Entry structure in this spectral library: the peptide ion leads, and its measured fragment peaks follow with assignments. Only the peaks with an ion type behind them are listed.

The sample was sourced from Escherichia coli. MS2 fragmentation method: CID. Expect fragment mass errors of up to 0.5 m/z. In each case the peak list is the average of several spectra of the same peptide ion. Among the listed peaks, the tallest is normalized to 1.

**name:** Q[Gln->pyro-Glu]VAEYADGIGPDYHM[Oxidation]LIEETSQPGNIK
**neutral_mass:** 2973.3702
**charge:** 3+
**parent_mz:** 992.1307
528.20: 0.60 <y5>
529.30: 0.15 <y5 iso1>
574.10: 0.10 <b5>
639.30: 0.05 <y6-17>
645.10: 0.14 <b6>
656.40: 0.08 <y6>
743.30: 0.12 <y7>
806.90: 0.05 <y14^2+>
817.00: 0.21 <b8>
818.10: 0.10 <b8 iso1>
844.40: 0.11 <y8>
888.70: 0.06 <y15^2+>
898.60: 0.08 <y24^3+>
922.30: 0.06 <y25^3+>
930.10: 0.53 <b9>
931.10: 0.27 <b9 iso1>
936.90: 0.11 <b17^2+ or y16-18^2+>
969.30: 0.05 <b10-18>
973.40: 0.10 <y9>
1023.20: 1.00 <y18^2+>
1079.90: 0.06 <y19^2+>
1102.50: 0.16 <y10>
1103.50: 0.07 <y10 iso1>
1108.30: 0.23 <y20^2+>
1116.20: 0.18 <b20^2+>
1160.00: 0.06 <b21^2+>
1165.90: 0.14 <y21^2+>
1201.20: 0.19 <y22^2+>
1215.40: 0.22 <y11>
1224.20: 0.23 <b22^2+>
1283.00: 0.14 <y23^2+>
1358.20: 0.09 <b25^2+>
1872.80: 0.09 <b17>
END
Confidence: 99%